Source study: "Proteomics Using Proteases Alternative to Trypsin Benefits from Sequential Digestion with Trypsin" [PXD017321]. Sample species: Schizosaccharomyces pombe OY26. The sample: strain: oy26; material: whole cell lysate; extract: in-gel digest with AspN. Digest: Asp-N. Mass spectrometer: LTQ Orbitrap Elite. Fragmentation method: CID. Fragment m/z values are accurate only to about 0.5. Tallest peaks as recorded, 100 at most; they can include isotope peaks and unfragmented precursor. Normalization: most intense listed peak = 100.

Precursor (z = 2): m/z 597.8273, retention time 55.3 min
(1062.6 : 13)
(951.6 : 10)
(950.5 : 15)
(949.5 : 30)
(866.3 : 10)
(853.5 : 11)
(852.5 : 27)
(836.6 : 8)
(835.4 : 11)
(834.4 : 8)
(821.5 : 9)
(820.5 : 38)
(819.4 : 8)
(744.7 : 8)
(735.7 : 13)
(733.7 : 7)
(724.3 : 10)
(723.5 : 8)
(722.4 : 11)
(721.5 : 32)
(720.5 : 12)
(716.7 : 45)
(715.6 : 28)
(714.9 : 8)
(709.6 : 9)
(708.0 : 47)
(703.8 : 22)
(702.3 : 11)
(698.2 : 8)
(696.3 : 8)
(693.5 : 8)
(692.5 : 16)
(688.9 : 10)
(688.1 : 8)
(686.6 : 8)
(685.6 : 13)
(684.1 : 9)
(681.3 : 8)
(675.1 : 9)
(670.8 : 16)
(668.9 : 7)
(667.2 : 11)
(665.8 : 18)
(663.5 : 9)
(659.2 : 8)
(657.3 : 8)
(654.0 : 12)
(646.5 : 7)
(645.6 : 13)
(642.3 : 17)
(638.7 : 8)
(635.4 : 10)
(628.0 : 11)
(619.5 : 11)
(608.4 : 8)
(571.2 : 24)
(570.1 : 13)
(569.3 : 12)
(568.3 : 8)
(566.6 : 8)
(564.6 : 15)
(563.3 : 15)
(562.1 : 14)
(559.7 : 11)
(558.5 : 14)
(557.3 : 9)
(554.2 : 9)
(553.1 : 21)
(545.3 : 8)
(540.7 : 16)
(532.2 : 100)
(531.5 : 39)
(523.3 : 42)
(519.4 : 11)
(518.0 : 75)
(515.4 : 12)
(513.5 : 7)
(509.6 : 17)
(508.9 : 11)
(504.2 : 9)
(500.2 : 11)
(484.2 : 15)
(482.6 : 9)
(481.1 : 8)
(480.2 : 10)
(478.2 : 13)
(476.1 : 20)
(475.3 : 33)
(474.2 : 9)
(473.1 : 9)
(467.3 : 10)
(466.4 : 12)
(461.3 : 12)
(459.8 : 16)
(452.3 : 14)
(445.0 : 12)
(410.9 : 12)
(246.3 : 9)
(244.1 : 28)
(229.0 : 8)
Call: DQVHKIVEIN
Assignment confidence: 0.99
Alternatives: n/a
Modifications: none
Molecular formula: C52H87N15O17
Theoretical neutral mass: 1193.6404 Da
Precursor error: -0.3 ppm
Backbone bonds with an ion: 7 of 9
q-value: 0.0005
Measured neutral mass: 1193.640 Da
Annotated peaks:
b_2	244.1
y_2	246.3
b_8²⁺	475.3
b_4	480.2
y_6	715.6
b_6	721.5
b_6 M+1	722.4
b_7	820.5
b_7 M+1	821.5
y_7-H2O	834.4
y_7	852.5
y_7 M+1	853.5
b_8	949.5
b_8 M+1	950.5
y_8	951.6
b_9	1062.6